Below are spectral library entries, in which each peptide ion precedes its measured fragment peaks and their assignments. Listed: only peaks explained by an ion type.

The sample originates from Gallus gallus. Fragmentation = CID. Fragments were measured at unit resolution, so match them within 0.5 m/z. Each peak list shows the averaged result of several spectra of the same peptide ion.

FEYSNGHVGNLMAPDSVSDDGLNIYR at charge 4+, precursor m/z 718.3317
338.2;70 = y2+
451.4;26 = y3+
526.8;24 = y9++
553.3;14 = b10++
565.4;100 = y4+
566.3;24 = y4+ M+1
610.0;14 = b11++
675.3;42 = b12++
678.5;16 = y5+
735.5;20 = y6+
817.0;14 = b15++
850.5;24 = y7+
851.6;68 = b16-H2O++
860.6;38 = b16++
901.1;49 = b17-H2O++
910.1;87 = b17++
953.6;16 = b18++
965.5;26 = y8+
1052.5;51 = y9+
1053.4;20 = y9+ M+1
1088.1;24 = b21-H2O++
1097.2;98 = b21++
1153.6;14 = b22++
1210.8;65 = b23++
1267.3;27 = b24++
Match confidence: 99%

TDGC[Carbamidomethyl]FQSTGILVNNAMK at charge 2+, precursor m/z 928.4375
560.4;9 = y5-NH3+
577.4;90 = y5+
578.4;8 = y5+ M+1
676.5;55 = y6+
677.4;8 = y6+ M+1
691.3;18 = b6-H2O+
709.2;22 = b6+
789.5;100 = y7+
790.4;15 = y7+ M+1
820.5;12 = y15++
902.3;21 = y8+
959.5;45 = y9+
960.6;13 = y9+ M+1
1049.5;21 = b10-H2O+
1060.6;40 = y10+
1067.4;30 = b10+
1147.6;83 = y11+
1162.5;6 = b11-H2O+
1180.5;11 = b11+
1262.6;6 = b12-NH3+
1275.8;35 = y12+
1276.7;5 = y12+ M+1
1279.7;26 = b12+
1375.5;6 = b13-H2O+
1422.6;11 = y13+
1423.7;6 = y13+ M+1
1709.6;12 = b16+
Match confidence: 99%